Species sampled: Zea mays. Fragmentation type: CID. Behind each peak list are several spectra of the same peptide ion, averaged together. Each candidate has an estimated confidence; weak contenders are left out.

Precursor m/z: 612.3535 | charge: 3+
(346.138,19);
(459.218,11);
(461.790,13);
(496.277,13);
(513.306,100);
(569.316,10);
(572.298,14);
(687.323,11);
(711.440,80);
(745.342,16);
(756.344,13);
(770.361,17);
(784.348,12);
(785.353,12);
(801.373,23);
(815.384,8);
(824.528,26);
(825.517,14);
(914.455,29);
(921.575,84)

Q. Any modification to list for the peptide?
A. Yes. Reportable: deamidation on N2.

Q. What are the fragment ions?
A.
b3	346.14
b4	459.22
y4-NH3	496.28
y4	513.31
b5	572.30
b6	687.32
y6	711.44
b7-NH3	784.35
b7-NH3 isotope	785.35
b7	801.37
y7	824.53
y7 isotope	825.52
b8	914.46
y8	921.58

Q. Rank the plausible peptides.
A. VN(deam)MILDNLPLVVPIQR, near certain

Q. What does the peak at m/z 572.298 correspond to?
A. m/z 572.298 = b5; the first 5 residues (VNMIL), charge 1+.

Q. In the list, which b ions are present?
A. b3, b4, b5, b6, b7 and b8.

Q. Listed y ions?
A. y4, y6, y7 and y8.

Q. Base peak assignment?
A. m/z 513.306 = y4; the last 4 residues (PIQR), charge 1+.